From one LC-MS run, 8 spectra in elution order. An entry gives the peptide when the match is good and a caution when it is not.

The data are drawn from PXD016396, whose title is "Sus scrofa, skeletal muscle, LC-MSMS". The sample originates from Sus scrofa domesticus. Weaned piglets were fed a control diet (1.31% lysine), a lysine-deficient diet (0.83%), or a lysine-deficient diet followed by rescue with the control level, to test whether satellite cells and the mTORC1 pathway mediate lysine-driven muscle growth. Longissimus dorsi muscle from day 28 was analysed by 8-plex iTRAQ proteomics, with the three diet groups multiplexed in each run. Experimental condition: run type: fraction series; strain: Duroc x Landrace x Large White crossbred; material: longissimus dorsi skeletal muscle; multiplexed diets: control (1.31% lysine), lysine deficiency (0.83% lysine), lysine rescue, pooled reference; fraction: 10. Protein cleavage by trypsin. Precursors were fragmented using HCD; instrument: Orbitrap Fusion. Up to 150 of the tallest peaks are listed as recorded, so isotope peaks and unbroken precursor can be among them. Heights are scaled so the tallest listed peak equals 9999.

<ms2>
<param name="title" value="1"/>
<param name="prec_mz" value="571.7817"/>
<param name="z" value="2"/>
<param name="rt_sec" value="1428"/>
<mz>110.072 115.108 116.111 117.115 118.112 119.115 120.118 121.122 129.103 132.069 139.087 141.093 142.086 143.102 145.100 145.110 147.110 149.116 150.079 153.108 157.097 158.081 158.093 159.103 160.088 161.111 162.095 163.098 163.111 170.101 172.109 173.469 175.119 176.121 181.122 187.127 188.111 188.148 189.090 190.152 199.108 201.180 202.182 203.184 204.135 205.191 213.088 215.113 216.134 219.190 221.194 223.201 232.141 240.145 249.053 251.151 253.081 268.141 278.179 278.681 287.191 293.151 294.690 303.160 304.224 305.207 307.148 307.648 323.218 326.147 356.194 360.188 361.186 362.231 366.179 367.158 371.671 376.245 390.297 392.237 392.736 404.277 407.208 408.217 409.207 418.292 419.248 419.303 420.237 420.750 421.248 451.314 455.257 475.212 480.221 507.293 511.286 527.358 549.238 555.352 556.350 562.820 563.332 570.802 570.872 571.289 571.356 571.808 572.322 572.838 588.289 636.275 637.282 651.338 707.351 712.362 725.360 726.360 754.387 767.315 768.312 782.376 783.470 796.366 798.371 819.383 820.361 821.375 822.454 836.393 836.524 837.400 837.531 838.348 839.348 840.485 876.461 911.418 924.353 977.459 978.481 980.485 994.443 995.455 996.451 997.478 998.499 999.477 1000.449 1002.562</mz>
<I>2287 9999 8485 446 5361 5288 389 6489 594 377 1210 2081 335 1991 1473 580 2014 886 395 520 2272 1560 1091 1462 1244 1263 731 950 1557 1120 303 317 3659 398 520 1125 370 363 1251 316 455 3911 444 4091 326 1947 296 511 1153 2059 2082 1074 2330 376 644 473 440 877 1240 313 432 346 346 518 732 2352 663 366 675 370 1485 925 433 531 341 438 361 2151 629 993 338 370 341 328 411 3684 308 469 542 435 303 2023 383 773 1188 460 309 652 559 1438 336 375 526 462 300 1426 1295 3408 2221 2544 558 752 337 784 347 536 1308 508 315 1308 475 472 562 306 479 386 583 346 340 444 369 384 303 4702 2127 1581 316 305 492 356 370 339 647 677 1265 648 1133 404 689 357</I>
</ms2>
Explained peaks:
y1+ +R 175.119
y2+ +G 232.141
y3+ +E 361.186
y5+ +GM 549.238
y6+ +S 636.275
y7+ +M 767.315
b1+ +(itraq8)-A 376.245
b2+ +M 507.293
b4+ +SG 651.338
b5+ +M 782.376
b6+ +E 911.418
y1-NH3+ 158.093
y2-NH3+ 215.113
a5+ 754.387
tag reporter 115.108
tag reporter 116.111
tag reporter 117.115
tag reporter 118.112
tag reporter 119.115
tag reporter 120.118
tag reporter 121.122
y1+ isotope 176.121
y6+ isotope 637.282
y7+ isotope 768.312
Top candidate: (itraq8)-AMSGMEGR
Probability: 0.85
Modifications: an iTRAQ 8-plex tag on the N-terminus | Calculated monoisotopic mass: 1141.5527 Da

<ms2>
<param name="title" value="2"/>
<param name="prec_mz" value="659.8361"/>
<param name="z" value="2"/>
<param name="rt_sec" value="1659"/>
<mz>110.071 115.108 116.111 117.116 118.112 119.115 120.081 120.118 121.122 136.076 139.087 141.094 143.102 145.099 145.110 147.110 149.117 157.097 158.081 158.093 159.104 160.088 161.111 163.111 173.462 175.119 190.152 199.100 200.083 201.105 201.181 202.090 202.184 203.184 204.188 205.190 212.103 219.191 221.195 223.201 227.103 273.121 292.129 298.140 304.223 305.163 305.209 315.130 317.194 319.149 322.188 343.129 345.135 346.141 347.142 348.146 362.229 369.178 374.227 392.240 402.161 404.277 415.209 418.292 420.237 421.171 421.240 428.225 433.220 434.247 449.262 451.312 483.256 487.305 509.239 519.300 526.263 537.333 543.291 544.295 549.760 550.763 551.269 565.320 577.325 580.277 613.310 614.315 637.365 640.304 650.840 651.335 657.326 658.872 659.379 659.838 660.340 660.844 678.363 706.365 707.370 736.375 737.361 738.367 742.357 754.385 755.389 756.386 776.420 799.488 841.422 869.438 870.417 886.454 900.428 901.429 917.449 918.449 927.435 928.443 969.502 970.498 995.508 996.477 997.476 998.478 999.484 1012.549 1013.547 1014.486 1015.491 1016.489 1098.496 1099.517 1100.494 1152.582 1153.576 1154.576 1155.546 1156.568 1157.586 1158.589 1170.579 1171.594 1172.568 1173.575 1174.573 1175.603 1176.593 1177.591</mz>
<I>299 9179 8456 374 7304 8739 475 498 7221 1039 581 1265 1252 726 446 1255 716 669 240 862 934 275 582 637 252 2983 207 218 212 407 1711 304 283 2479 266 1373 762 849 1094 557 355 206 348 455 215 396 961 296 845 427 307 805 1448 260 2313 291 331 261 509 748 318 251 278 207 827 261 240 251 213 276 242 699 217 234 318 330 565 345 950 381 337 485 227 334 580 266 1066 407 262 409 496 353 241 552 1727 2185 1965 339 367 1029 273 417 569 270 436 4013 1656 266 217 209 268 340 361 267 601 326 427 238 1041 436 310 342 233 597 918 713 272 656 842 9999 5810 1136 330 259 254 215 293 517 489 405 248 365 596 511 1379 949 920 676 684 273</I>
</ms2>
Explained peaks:
y1+ +R 175.119
y2+ +F 322.188
y4+ +YQ 613.310
y5+ +E 742.357
y6+ +Q 870.417
y7+ +G 927.435
b1+ +(itraq8)-S 392.240
b2+ +G 449.262
b3+ +Q 577.325
b4+ +E 706.365
b5+ +Y 869.438
b6+ +Q 997.476
y1-NH3+ 158.093
y2-NH3+ 305.163
y3-NH3+ 433.220
a6+ 969.502
prec-H2O++ 650.840
prec++ 659.838
imm. Y 136.076
tag reporter 115.108
tag reporter 116.111
tag reporter 117.116
tag reporter 118.112
tag reporter 119.115
tag reporter 120.118
tag reporter 121.122
y4+ isotope 614.315
prec++ isotope 660.340
prec++ 2nd isotope 660.844
b4+ isotope 707.370
y7+ isotope 928.443
a6+ isotope 970.498
b6+ isotope 998.478
b6+ 2nd isotope 999.484
Top candidate: (itraq8)-SGQEYQFR
Probability: 0.99
Modifications: an iTRAQ 8-plex tag on the N-terminus | Calculated monoisotopic mass: 1317.6620 Da

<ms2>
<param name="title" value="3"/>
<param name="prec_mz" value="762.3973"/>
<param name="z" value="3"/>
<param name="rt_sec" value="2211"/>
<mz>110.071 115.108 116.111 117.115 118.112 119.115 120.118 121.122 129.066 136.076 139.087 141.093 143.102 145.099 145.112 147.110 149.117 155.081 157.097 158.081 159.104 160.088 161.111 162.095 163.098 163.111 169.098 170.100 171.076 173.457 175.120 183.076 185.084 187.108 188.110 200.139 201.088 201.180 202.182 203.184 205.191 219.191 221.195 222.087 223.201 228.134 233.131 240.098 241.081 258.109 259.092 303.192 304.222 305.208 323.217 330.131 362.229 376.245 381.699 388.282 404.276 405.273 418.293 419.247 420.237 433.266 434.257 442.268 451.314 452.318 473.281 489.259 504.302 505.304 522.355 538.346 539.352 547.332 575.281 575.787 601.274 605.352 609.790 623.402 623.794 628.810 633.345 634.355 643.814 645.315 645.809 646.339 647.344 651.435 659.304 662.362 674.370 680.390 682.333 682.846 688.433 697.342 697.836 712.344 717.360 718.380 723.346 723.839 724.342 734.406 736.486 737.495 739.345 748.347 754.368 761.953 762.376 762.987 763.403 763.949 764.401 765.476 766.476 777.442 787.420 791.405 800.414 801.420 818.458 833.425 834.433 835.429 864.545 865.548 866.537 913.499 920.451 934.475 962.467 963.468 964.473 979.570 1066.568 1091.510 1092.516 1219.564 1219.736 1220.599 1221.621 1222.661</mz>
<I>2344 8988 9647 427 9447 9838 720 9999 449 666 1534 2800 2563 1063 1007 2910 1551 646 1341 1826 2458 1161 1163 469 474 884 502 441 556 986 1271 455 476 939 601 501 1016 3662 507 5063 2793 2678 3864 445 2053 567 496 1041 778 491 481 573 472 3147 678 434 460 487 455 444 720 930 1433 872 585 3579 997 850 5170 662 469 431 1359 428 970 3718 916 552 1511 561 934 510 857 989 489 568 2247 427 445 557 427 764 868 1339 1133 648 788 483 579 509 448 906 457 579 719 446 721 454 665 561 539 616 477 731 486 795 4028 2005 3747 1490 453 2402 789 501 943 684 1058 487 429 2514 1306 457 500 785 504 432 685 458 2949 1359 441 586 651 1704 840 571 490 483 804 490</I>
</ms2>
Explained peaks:
y1+ +K(itraq8) 451.314
y2+ +S 538.346
y3+ +L 651.435
y4+ +N 765.476
y5+ +V 864.545
b1+ +(itraq8)-Q 433.266
b2+ +A 504.302
b3+ +E 633.345
b5+ +EA 833.425
b6+ +E 962.467
b7+ +E 1091.510
b8+ +Q 1219.564
a1+ 405.273
a3+ 605.352
a6+ 934.475
tag reporter 115.108
tag reporter 116.111
tag reporter 117.115
tag reporter 118.112
tag reporter 119.115
tag reporter 120.118
tag reporter 121.122
y1+ isotope 452.318
b2+ isotope 505.304
y2+ isotope 539.352
y4+ isotope 766.476
b5+ isotope 834.433
y5+ isotope 865.548
b6+ isotope 963.468
b6+ 2nd isotope 964.473
b7+ isotope 1092.516
Top candidate: (itraq8)-QAEEAEEQSNVNLSK(itraq8) isolated at M+1
Probability: 0.75
Other contenders: (itraq8)-QAEEAEEQSN(deam)VNLSK(itraq8) - 0.25
Either deamidation, or the instrument picked a heavier isotope.

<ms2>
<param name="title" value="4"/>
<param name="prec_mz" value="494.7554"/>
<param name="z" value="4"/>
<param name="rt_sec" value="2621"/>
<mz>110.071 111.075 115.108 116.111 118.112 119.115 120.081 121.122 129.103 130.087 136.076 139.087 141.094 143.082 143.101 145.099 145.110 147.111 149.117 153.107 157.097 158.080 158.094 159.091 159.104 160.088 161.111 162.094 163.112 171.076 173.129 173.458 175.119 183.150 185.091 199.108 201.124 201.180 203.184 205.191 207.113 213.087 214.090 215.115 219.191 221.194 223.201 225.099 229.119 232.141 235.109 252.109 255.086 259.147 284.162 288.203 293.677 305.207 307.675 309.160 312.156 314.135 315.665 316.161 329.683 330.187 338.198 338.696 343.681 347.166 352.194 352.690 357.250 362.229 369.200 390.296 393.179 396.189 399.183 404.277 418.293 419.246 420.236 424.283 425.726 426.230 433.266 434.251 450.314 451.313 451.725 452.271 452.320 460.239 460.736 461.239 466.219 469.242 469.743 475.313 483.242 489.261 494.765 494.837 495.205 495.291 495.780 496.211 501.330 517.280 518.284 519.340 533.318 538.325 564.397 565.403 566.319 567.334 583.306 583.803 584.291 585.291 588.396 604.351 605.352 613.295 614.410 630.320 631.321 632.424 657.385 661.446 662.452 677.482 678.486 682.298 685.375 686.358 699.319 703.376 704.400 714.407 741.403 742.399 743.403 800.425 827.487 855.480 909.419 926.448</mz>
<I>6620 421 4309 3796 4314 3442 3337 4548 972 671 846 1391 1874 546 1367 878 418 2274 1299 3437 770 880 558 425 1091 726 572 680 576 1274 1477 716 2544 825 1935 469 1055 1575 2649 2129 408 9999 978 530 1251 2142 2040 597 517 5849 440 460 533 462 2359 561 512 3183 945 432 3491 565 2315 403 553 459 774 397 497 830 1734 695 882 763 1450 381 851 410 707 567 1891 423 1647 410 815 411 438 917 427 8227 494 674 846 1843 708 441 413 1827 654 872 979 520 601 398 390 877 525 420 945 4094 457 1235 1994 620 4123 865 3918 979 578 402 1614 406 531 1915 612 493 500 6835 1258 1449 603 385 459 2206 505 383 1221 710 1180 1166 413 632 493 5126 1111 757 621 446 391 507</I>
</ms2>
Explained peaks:
y1+ +R 175.119
y2+ +G 232.141
y3+ +H 369.200
y4+ +N 483.242
y5+ +T 584.291
y6+ +N(deam) 699.319
y8+ +NL 926.448
b2+ +(itraq8)-FN 566.319
b3+ +H 703.376
b3++ 352.194
b4++ +F 425.726
b5++ +S 469.242
y1-NH3+ 158.094
y2-NH3+ 215.115
y4-NH3+ 466.219
y6-NH3+ 682.298
y8-NH3+ 909.419
b3-H2O+ 685.375
b3-NH3+ 686.358
b3-NH3++ 343.681
b5-H2O++ 460.239
b6-NH3++ 517.280
a1+ 424.283
a2+ 538.325
imm. H 110.071
tag reporter 115.108
tag reporter 116.111
tag reporter 118.112
tag reporter 119.115
tag reporter 121.122
imm. H isotope 111.075
b4++ isotope 426.230
b5++ isotope 469.743
y5+ isotope 585.291
Top candidate: (itraq8)-FNHFSLNLN(deam)TNHGR
Probability: 0.85
Other contenders: (itraq8)-FNHFSLN(deam)LNTNHGR - 0.15
Same sequence; the site is what is uncertain.
Modifications: an iTRAQ 8-plex tag on the N-terminus and deamidation on N9 | Calculated monoisotopic mass: 1974.9967 Da

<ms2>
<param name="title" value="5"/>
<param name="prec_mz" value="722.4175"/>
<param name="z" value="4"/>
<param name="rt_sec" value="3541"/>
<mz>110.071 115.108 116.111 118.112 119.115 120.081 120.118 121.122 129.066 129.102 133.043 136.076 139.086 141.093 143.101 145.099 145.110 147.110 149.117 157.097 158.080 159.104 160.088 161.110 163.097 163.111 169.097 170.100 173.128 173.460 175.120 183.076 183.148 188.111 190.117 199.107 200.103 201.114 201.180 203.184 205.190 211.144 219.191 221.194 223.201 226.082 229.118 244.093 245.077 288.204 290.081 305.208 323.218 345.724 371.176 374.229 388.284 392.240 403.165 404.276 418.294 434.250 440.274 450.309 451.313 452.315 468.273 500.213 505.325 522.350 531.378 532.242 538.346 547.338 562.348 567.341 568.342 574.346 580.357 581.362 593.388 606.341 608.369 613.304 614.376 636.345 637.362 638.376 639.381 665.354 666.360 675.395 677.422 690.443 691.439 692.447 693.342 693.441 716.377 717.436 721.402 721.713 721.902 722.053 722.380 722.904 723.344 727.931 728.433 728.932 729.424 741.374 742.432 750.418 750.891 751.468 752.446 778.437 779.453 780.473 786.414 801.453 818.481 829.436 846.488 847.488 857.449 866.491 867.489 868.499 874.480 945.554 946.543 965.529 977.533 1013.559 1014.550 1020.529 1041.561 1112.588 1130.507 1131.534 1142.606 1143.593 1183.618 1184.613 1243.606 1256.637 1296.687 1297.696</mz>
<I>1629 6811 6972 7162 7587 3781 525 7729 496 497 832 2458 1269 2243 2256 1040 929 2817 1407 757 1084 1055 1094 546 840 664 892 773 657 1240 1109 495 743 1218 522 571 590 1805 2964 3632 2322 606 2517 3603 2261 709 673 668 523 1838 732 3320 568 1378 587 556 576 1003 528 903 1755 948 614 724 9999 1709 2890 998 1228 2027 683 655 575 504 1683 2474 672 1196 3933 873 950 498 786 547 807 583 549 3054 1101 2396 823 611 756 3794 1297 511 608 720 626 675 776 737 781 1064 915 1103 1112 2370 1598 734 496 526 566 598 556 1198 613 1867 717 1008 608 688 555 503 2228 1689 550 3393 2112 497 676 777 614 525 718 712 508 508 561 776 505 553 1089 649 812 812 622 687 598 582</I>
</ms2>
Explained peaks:
y1+ +K(itraq8) 451.313
y2+ +A 522.350
y3+ +A 593.388
y4+ +P 690.443
y4++ 345.724
b1+ +(itraq8)-S 392.240
b2+ +L 505.325
b3+ +C(cam) 665.354
b4+ +I 778.437
b7++ +PFK(itraq8) 727.931
b11++ 977.533
a3+ 637.362
int. PLC(cam)E 500.213
int. PFK(itraq8) 677.422
imm. C(cam) 133.043
cleaved tag 305.208
tag reporter 115.108
tag reporter 116.111
tag reporter 118.112
tag reporter 119.115
tag reporter 120.118
tag reporter 121.122
y1+ isotope 452.315
b3+ isotope 666.360
b7++ isotope 728.433
b7++ 2nd isotope 728.932
Top candidate: (itraq8)-SLC(cam)IPFK(itraq8)PLC(cam)ELQPAAK(itraq8) isolated at M+2
Probability: 0.95
Modifications: an iTRAQ 8-plex tag on the N-terminus, carbamidomethylation on C3, an iTRAQ 8-plex tag on K7, carbamidomethylation on C10 and an iTRAQ 8-plex tag on K17 | Calculated monoisotopic mass: 2883.6483 Da

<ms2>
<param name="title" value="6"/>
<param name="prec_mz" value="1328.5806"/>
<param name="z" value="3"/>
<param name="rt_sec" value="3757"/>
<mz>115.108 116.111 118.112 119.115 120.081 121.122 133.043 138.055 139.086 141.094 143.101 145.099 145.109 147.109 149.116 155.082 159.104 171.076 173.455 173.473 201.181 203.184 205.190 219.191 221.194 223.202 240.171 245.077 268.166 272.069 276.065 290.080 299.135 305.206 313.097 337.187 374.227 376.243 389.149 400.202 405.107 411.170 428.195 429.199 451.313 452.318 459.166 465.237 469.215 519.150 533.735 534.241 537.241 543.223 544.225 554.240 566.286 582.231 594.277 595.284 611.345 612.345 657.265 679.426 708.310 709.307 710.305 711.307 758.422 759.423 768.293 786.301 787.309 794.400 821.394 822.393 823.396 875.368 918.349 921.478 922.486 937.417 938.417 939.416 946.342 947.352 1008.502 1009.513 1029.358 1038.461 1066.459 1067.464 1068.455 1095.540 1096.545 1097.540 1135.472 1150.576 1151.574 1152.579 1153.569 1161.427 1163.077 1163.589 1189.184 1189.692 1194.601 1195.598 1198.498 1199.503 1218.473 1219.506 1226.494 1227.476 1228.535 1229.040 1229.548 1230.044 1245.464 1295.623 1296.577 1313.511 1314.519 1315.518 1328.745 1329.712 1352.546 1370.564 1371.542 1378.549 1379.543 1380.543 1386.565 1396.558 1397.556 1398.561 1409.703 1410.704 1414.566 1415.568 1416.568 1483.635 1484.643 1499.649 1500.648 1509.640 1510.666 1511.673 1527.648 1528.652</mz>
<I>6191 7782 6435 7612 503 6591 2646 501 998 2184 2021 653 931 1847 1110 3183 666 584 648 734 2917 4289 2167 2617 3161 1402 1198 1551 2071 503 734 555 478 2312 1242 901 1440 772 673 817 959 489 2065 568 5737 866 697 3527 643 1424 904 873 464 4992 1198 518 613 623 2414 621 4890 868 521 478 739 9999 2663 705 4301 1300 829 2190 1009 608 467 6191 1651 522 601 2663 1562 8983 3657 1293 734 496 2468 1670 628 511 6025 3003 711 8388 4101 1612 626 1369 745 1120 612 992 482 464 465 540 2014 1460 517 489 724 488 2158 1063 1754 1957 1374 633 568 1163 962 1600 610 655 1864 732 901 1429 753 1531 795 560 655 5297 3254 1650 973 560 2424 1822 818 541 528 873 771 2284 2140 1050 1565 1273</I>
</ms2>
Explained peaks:
y1+ +K(itraq8) 451.313
y2+ +C(cam) 611.345
y3+ +F 758.422
y4+ +Y 921.478
y5+ +S 1008.502
y6+ +S 1095.540
y7+ +V 1194.601
y9+ +NT 1409.703
y19++ 1228.535
b1+ +(itraq8)-C(cam) 465.237
b2+ +E 594.277
b3+ +D 709.307
b4+ +I 822.393
b5+ +D 937.417
b6+ +E 1066.459
b7+ +C(cam) 1226.494
b8+ +S 1313.511
b9+ +T 1414.566
b10+ +I 1527.648
b9-H2O+ 1396.558
b10-H2O+ 1509.640
a2+ 566.286
a4+ 794.400
a6+ 1038.461
a7+ 1198.498
a9+ 1386.565
a10+ 1499.649
int. PG 155.082
int. ED 245.077
int. IPG 268.166
int. EC(cam)-H2O 272.069
int. C(cam)D 276.065
int. EC(cam) 290.080
int. IC(cam)D 389.149
int. DEC(cam) 405.107
int. PGIC(cam) 428.195
int. PGIC(cam)D 543.223
imm. C(cam) 133.043
tag reporter 115.108
tag reporter 116.111
tag reporter 118.112
tag reporter 119.115
tag reporter 121.122
int. PGIC(cam) isotope 429.199
y1+ isotope 452.318
int. PGIC(cam)D isotope 544.225
b2+ isotope 595.284
y2+ isotope 612.345
b3+ isotope 710.305
b3+ 2nd isotope 711.307
y3+ isotope 759.423
b4+ isotope 823.396
y4+ isotope 922.486
b5+ isotope 938.417
b5+ 2nd isotope 939.416
y5+ isotope 1009.513
b6+ isotope 1067.464
y6+ isotope 1096.545
y6+ 2nd isotope 1097.540
y7+ isotope 1195.598
a7+ isotope 1199.503
y19++ isotope 1229.040
y19++ 2nd isotope 1229.548
y19++ 3rd isotope 1230.044
b8+ isotope 1314.519
b8+ 2nd isotope 1315.518
b9-H2O+ isotope 1397.556
b9-H2O+ 2nd isotope 1398.561
y9+ isotope 1410.704
b9+ isotope 1415.568
b9+ 2nd isotope 1416.568
a10+ isotope 1500.648
b10+ isotope 1528.652
Top candidate: (itraq8)-C(cam)EDIDEC(cam)STIPGIC(cam)DGGEC(cam)TNTVSSYFC(cam)K(itraq8) isolated at M+1
Probability: 0.99
Modifications: an iTRAQ 8-plex tag on the N-terminus, carbamidomethylation on C1, carbamidomethylation on C7, carbamidomethylation on C14, carbamidomethylation on C19, carbamidomethylation on C28 and an iTRAQ 8-plex tag on K29 | Calculated monoisotopic mass: 3981.7297 Da

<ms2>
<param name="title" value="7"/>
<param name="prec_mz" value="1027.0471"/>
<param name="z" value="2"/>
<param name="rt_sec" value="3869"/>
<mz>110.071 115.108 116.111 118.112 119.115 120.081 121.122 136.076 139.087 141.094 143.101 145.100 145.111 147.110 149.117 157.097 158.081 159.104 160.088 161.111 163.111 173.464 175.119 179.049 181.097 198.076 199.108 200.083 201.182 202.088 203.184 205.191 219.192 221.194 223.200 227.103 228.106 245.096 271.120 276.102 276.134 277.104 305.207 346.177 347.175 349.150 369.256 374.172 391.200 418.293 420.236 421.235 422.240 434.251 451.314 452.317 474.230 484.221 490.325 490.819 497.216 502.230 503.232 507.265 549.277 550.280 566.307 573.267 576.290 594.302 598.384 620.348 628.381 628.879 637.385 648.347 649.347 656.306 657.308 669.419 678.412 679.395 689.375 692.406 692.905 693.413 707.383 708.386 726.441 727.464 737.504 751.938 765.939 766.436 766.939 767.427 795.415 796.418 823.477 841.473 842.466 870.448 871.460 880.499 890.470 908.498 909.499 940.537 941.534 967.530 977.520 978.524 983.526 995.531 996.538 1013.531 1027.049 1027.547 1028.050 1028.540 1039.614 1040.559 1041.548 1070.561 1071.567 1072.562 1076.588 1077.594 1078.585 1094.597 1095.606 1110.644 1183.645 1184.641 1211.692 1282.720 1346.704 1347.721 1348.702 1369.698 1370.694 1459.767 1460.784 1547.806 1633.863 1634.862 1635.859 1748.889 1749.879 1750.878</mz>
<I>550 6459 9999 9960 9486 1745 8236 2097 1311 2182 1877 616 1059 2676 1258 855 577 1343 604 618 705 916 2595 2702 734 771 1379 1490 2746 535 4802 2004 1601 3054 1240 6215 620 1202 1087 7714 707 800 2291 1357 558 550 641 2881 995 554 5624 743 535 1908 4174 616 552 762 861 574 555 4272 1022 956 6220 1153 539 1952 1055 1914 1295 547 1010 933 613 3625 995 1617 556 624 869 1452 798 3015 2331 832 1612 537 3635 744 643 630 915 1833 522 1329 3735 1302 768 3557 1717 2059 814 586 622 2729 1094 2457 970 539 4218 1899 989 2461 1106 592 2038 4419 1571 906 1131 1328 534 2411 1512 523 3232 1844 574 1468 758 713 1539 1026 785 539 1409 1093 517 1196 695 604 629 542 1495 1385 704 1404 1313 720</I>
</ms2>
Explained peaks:
y1+ +R 175.119
y8+ 1013.531
y9+ +G 1070.561
y10+ +L 1183.645
y11+ +Y 1346.704
y12+ +L 1459.767
y14+ +SS 1633.863
b1+ +(itraq8)-D 420.236
b2+ +S 507.265
b3+ +S 594.302
b4+ +L 707.383
b5+ +Y 870.448
b6+ +L 983.526
b7+ +G 1040.559
y8-H2O+ 995.531
b3-H2O+ 576.290
b4-H2O+ 689.375
b13-NH3+ 1748.889
a3+ 566.307
prec++ 1027.049
imm. Y 136.076
tag reporter 115.108
tag reporter 116.111
tag reporter 118.112
tag reporter 119.115
tag reporter 121.122
b1+ isotope 421.235
b4+ isotope 708.386
y8-H2O+ isotope 996.538
prec++ isotope 1027.547
prec++ 2nd isotope 1028.050
y9+ isotope 1071.567
y9+ 2nd isotope 1072.562
y10+ isotope 1184.641
y14+ isotope 1634.862
y14+ 2nd isotope 1635.859
b13-NH3+ isotope 1749.879
b13-NH3+ 2nd isotope 1750.878
Top candidate: (itraq8)-DSSLYLGYQYVTALR
Probability: 0.99
Modifications: an iTRAQ 8-plex tag on the N-terminus | Calculated monoisotopic mass: 2052.0835 Da

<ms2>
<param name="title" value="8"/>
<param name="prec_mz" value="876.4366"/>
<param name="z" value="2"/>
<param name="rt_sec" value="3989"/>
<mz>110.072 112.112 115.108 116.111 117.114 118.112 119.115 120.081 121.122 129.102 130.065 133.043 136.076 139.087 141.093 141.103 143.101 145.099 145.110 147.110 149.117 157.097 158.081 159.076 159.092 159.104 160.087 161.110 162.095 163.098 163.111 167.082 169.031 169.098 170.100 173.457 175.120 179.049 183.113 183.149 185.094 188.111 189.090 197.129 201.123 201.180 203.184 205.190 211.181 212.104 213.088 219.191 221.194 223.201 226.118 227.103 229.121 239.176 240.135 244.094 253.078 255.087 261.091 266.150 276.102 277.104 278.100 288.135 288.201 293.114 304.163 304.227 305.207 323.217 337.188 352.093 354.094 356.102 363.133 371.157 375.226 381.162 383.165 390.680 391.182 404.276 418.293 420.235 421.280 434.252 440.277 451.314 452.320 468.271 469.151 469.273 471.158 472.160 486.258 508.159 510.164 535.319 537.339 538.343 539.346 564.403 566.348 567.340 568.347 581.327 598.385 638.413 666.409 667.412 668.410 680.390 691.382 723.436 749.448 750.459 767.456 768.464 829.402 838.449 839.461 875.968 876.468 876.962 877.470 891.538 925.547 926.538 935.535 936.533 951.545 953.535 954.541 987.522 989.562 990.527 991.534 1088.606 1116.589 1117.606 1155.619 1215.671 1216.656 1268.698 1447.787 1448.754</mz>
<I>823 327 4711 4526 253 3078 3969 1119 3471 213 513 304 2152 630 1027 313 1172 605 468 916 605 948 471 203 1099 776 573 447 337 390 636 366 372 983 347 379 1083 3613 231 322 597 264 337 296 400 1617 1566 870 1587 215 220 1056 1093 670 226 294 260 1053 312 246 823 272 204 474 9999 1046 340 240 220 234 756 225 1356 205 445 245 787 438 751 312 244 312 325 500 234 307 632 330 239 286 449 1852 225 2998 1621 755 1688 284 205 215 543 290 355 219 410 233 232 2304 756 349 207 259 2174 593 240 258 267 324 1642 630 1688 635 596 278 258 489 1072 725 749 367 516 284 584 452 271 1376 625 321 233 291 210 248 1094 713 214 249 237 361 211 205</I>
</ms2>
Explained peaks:
y1+ +C(cam) 179.049
y2+ +P 276.102
y3+ +S 363.133
b1+ +(itraq8)-Y 468.271
b2+ +V 567.340
b3+ +V 666.409
b4+ +T 767.456
b5+ +W 953.535
b6+ +Y 1116.589
b7+ +V 1215.671
b4-H2O+ 749.448
b5-H2O+ 935.535
a1+ 440.277
a2+ 539.346
a3+ 638.413
a6+ 1088.606
imm. C(cam) 133.043
imm. Y 136.076
imm. W 159.092
tag reporter 115.108
tag reporter 116.111
tag reporter 117.114
tag reporter 118.112
tag reporter 119.115
tag reporter 121.122
y2+ isotope 277.104
b1+ isotope 469.273
b2+ isotope 568.347
b3+ isotope 667.412
b3+ 2nd isotope 668.410
b4+ isotope 768.464
b5-H2O+ isotope 936.533
b5+ isotope 954.541
Top candidate: (itraq8)-YVVTWYVSSSPC(cam)
Probability: 0.99
Modifications: an iTRAQ 8-plex tag on the N-terminus and carbamidomethylation on C12 | Calculated monoisotopic mass: 1750.8543 Da